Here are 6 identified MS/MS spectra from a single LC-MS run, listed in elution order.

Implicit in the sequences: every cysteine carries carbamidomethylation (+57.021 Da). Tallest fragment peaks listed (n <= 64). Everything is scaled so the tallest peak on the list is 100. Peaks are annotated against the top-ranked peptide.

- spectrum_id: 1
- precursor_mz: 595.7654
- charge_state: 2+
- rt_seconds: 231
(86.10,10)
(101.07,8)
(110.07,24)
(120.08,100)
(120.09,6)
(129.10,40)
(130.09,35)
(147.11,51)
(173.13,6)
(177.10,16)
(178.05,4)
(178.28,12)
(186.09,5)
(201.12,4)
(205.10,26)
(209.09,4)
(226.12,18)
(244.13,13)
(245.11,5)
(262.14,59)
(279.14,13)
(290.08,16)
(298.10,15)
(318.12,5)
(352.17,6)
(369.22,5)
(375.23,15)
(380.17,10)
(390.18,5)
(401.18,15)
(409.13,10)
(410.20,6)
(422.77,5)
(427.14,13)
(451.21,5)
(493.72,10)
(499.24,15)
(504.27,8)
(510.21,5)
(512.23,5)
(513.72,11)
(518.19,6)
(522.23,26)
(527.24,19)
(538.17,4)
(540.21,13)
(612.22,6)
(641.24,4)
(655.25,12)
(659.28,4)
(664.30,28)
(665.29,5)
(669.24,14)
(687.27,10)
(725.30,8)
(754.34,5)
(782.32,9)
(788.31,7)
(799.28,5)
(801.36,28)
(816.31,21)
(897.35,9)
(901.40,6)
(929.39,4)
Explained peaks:
  147.11 y1 +K
  262.14 y2 +D
  375.23 y3 +I
  504.27 y4 +E
  664.30 y5 +C
  801.36 y6 +H
  401.18 y6^2+
  493.72 y8^2+ +GQ
  522.23 y9^2+ +G
  205.10 b2 +FG
  390.18 b4 +GQ
  527.24 b5 +H
  687.27 b6 +C
  816.31 b7 +E
  929.39 b8 +I
  129.10 y1-H2O
  130.09 y1-NH3
  244.13 y2-H2O
  245.11 y2-NH3
  513.72 y9-NH3^2+
  510.21 b5-NH3
  799.28 b7-NH3
  177.10 a2
  499.24 a5
  901.40 a8
  186.09 GQ internal
  290.08 CE internal
  298.10 HC internal
  380.17 GGQH internal
  409.13 HCE-H2O internal
  427.14 HCE internal
  518.19 CEID internal
  86.10 immonium L/I
  101.07 immonium Q
  110.07 immonium H
  120.08 immonium F
What it could be:
1. FGGQHCEIDK [99%]
Precursor error: -2.0 ppm; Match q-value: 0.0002; Protein's organism: Homo sapiens; Residues the ladder does not order: G3-Q4

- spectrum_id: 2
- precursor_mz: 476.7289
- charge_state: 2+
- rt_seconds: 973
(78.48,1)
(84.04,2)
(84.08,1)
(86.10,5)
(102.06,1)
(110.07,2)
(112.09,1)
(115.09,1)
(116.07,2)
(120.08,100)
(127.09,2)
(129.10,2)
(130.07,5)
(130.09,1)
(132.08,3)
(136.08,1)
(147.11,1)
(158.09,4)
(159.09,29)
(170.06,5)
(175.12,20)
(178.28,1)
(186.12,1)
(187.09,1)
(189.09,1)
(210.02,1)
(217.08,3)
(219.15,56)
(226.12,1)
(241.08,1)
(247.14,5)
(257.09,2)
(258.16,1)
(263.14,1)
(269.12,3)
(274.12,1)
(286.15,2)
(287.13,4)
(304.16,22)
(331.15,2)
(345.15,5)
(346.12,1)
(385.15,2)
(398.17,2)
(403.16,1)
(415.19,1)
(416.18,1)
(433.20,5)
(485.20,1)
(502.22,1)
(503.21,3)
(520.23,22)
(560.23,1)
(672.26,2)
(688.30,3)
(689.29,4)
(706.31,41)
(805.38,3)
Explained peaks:
  175.12 y1 +R
  304.16 y2 +E
  433.20 y3 +E
  520.23 y4 +S
  706.31 y5 +W
  805.38 y6 +V
  247.14 b2 +FV
  158.09 y1-NH3
  286.15 y2-H2O
  287.13 y2-NH3
  415.19 y3-H2O
  416.18 y3-NH3
  502.22 y4-H2O
  503.21 y4-NH3
  688.30 y5-H2O
  689.29 y5-NH3
  345.15 y5-NH3^2+
  219.15 a2
  189.09 SE-CO internal
  217.08 SE internal
  274.12 WS internal
  346.12 SEE internal
  385.15 WSE-H2O internal
  403.16 WSE internal
  84.04 immonium E-H2O
  102.06 immonium E
  112.09 immonium R-NH3
  120.08 immonium F
  159.09 immonium W
What it could be:
1. FVWSEER [99%]
Precursor error: -1.9 ppm; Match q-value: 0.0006; Protein's organism: Homo sapiens; Residues the ladder does not order: none

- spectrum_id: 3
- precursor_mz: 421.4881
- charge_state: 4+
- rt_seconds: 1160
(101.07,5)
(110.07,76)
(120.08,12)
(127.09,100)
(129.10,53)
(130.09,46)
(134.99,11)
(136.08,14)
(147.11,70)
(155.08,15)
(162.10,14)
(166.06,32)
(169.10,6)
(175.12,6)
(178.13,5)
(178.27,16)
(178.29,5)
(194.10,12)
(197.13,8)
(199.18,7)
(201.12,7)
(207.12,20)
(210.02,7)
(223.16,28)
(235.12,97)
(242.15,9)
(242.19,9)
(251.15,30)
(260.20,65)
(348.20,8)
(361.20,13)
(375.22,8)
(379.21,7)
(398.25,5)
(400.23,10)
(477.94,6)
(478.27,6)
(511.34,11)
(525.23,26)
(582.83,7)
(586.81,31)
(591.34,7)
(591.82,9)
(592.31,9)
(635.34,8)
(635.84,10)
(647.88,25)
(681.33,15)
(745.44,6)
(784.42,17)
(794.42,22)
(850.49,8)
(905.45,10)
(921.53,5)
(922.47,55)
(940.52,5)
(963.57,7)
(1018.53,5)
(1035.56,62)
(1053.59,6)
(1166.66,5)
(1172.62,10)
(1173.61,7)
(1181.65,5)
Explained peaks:
  147.11 y1 +K
  260.20 y2 +L
  375.22 y3 +D
  784.42 y7
  940.52 y8 +R
  1053.59 y9 +I
  1181.65 y10 +Q
  591.34 y10^2+
  647.88 y11^2+ +L
  477.94 y12^3+ +H
  155.08 b2 +GP
  129.10 y1-H2O
  130.09 y1-NH3
  242.19 y2-H2O
  582.83 y10-NH3^2+
  127.09 a2
  348.20 PHL internal
  379.21 HLQ internal
  398.25 QIR internal
  511.34 LQIR internal
  525.23 PPSQD internal
  101.07 immonium Q
  110.07 immonium H
  478.27 y12^3+ isotope
What it could be:
1. GPPHLQIRPPSQDLK [99%]
Precursor error: -1.8 ppm; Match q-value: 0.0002; Protein's organism: Homo sapiens; Residues the ladder does not order: G1-P2, P9-Q12

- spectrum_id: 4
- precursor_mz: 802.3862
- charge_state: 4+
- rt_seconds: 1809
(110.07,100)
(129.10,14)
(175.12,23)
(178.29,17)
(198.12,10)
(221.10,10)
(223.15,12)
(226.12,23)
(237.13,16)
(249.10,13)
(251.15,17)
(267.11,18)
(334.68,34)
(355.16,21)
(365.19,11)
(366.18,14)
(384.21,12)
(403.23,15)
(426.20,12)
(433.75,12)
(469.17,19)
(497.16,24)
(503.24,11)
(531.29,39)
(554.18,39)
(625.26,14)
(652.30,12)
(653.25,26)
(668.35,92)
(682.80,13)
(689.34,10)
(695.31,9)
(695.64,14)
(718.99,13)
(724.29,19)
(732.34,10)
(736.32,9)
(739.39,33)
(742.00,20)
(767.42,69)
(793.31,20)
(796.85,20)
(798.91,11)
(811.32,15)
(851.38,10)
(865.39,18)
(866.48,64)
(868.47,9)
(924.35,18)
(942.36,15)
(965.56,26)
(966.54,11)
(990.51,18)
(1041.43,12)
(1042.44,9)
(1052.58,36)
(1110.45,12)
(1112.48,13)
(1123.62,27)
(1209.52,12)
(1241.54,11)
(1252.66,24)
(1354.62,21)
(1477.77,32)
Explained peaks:
  175.12 y1 +R
  403.23 y3 +VE
  531.29 y4 +Q
  668.35 y5 +H
  334.68 y5^2+
  767.42 y6 +V
  384.21 y6^2+
  866.48 y7 +V
  433.75 y7^2+
  965.56 y8 +V
  1052.58 y9 +S
  1123.62 y10 +A
  1252.66 y11 +E
  1477.77 y13 +PQ
  739.39 y13^2+
  990.51 y17^2+
  497.16 b4
  554.18 b5 +G
  653.25 b6 +V
  724.29 b7 +A
  811.32 b8 +S
  942.36 b9 +M
  1041.43 b10 +V
  682.80 b13^2+ +SVH
  732.34 b14^2+ +V
  796.85 b15^2+ +E
  865.39 b16^2+ +H
  652.30 b18^3+ +PQ
  695.31 b19^3+ +E
  718.99 b20^3+ +A
  798.91 y14-H2O^2+
  793.31 b8-H2O
  924.35 b9-H2O
  1110.45 b11-H2O
  1209.52 b12-H2O
  469.17 a4
  625.26 a6
  198.12 PQ-CO internal
  226.12 PQ internal
  237.13 VH internal
  249.10 EH-H2O internal
  267.11 EH internal
  355.16 PQE internal
  365.19 VHQ internal
  366.18 HVE internal
  426.20 PQEA internal
  110.07 immonium H
  695.64 b19^3+ isotope
What it could be:
1. DDEHGVASMVSVHVEHPQEASVVVHQVER [99%]
Precursor error: -1.7 ppm; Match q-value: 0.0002; Protein's organism: Homo sapiens; Residues the ladder does not order: D1-H4, S11-V12, P17-Q18, V27-E28

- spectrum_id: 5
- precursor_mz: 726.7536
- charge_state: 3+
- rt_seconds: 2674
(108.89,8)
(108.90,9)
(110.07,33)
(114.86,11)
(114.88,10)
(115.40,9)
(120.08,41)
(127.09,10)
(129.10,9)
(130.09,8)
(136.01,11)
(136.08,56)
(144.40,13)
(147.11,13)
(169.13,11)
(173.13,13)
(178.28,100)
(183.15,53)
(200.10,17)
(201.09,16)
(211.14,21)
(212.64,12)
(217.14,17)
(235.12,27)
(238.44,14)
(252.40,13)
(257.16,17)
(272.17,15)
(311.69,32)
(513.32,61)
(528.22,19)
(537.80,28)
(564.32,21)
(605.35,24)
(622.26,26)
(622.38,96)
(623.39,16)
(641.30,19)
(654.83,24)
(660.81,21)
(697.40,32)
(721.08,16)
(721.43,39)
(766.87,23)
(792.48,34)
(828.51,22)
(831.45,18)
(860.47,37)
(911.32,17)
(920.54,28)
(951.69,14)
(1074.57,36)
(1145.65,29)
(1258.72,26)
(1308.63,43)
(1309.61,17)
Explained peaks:
  272.17 y2 +PR
  622.38 y5 +PPR
  311.69 y5^2+
  792.48 y7 +AV
  920.54 y8 +Q
  697.40 b6
  860.47 b7 +Y
  537.80 b9^2+ +IT
  1258.72 b11 +AL
  605.35 y5-NH3
  127.09 b2-NH3^2+
  564.32 b10-H2O^2+
  721.08 prec-NH3^3+
  136.08 immonium Y
What it could be:
1. RLALENYITALQAVPPRPR [90%]
Precursor error: -2.0 ppm; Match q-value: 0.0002; Protein's organism: Homo sapiens; Residues the ladder does not order: R1-N6, I8-T9, A10-L11, A13-V14, P15-R17, P18-R19

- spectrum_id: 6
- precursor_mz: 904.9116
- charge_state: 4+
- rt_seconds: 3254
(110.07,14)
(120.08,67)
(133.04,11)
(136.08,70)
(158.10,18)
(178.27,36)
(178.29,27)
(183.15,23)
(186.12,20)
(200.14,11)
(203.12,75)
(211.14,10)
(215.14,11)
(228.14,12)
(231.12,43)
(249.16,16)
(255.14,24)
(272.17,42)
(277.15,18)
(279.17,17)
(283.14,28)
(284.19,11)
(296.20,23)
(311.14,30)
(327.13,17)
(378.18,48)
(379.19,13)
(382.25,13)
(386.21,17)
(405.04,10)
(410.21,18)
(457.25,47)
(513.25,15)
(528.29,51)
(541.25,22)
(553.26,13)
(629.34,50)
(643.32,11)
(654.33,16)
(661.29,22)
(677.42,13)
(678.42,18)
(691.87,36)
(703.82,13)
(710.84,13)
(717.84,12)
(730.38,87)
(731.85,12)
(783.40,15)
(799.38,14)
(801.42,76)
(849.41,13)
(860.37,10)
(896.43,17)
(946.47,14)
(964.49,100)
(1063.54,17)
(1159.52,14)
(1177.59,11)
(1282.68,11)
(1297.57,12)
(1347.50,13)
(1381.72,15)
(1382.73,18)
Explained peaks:
  272.17 y2 +PR
  386.21 y3 +N
  457.25 y4 +A
  528.29 y5 +A
  629.34 y6 +T
  730.38 y7 +T
  801.42 y8 +A
  964.49 y9 +Y
  1177.59 y11 +NV
  231.12 b2 +MV
  378.18 b3 +F
  541.25 b4 +Y
  654.33 b5 +I
  255.14 y2-NH3
  946.47 y9-H2O
  203.12 a2
  513.25 a4
  183.15 LP-CO internal
  200.14 NI-CO internal
  211.14 LP internal
  228.14 NI internal
  249.16 YI-CO internal
  277.15 YI internal
  283.14 FY-CO internal
  311.14 FY internal
  327.13 PDN internal
  410.21 VFY internal
  110.07 immonium H
  120.08 immonium F
  133.04 immonium C(cam)
  136.08 immonium Y
What it could be:
1. MVFYIEACESGSMMNHLPDNINVYATTAANPR [90%]
Precursor error: -2.3 ppm; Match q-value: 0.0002; Protein's organism: Homo sapiens; Residues the ladder does not order: M1-V2, E6-I21, N22-V23, P31-R32

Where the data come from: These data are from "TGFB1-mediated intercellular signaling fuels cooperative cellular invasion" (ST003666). Taxon: Homo sapiens. The study asks how leader and follower cell subpopulations, isolated from a collectively invading cancer cell population by image-guided selection (SaGA), communicate during cooperative invasion. Conditioned media from the two subpopulations were compared by label-free proteomics to define differences in their secreted proteins. The sample: material: conditioned medium; strain: follower subpopulation. The enzyme used for digestion was trypsin. Instrument used: Thermo Orbitrap Fusion Lumos Tribrid. Fragmentation used: HCD.